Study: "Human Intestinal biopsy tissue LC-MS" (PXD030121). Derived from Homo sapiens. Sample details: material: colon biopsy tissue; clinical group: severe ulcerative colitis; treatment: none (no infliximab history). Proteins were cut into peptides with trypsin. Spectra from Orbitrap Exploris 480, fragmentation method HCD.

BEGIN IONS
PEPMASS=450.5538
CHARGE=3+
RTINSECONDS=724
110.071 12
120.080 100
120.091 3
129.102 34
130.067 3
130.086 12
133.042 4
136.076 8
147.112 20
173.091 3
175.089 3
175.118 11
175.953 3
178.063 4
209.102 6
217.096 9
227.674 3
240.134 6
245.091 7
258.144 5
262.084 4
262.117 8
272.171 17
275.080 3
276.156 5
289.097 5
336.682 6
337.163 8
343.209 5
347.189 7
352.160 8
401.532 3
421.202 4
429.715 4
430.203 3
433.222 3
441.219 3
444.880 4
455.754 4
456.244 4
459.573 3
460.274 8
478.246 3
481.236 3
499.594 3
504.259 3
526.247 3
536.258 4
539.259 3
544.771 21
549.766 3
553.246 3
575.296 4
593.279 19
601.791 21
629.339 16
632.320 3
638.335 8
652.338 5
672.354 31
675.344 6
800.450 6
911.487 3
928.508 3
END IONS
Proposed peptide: FNC[+57.0215]QKPDIAEK
Estimated probability: 0.99
Modifications: carbamidomethylation on C3
Chemical formula: C58H92N16O19S
Theoretical neutral mass: 1348.6445 Da
Share of listed intensity explained: 61%
Cleavages seen: 10 of 10
Observed mass: 1348.640 Da
Peak assignments: 120.080 -> immonium F; 129.102 -> y1-H2O; 130.067 -> y2-NH3(2+); 130.086 -> y1-NH3; 133.042 -> immonium C(cam); 147.112 -> y1; 245.091 -> b2-NH3; 258.144 -> y2-H2O; 262.117 -> b2; 275.080 -> NC[+57.0215] internal; 276.156 -> y2; 289.097 -> C[+57.0215]Q internal; 336.682 -> y6(2+); 347.189 -> y3; 401.532 -> y10(3+); 444.880 -> precursor-NH3(3+); 455.754 -> y8-H2O(2+); 456.244 -> y8-NH3(2+); 460.274 -> y4; 526.247 -> PDIAE internal; 536.258 -> y9-NH3(2+); 544.771 -> y9(2+); 575.296 -> y5; 601.791 -> y10(2+); 672.354 -> y6; 800.450 -> y7; 911.487 -> y8-NH3; 928.508 -> y8